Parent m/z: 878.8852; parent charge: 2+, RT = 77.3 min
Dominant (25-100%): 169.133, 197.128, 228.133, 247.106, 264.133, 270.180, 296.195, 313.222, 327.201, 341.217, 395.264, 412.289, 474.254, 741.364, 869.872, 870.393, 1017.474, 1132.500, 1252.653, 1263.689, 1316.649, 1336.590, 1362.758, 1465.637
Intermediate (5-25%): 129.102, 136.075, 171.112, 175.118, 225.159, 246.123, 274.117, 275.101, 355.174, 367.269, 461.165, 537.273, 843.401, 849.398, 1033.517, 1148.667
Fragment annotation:
175.12: y_1
537.27: y_4
741.36: y_6
1017.47: y_8
1132.50: y_9
1336.59: y_11
1465.64: y_12
274.12: b_2-H2O
275.10: b_2-NH3
461.17: b_4-NH3
264.13: a_2
869.87: parent-H2O^2
136.08: immonium Y
Best candidate: QYEGFDFEGFFQSR
Conf.: confident
Formula: C82H105N19O25 | Calculated mass: 1755.7529 Da | Precursor mass error: +1.7 ppm | Explained intensity: 27% | Bond coverage: 7 of 13
Probable second peptide in the scan: LGVAVPWAILM[Oxidation]DPTEK/2 at m/z 878.47, with b_2 171.11, b_3 270.18, b_4 341.22, y_4 474.25, y_7 849.40, y_9 1033.52, y_11 1316.65

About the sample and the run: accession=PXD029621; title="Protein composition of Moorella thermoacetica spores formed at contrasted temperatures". Taxon: Moorella thermoacetica ATCC 39073. Recorded for this sample: strain: ATCC 39073; material: spores; treatment: sporulation at 55 °C; medium: meat liver agar; extract: total spore protein extract. Proteolysis: trypsin. The mass spectrometer used was Exactive Plus, with HCD as the fragmentation method.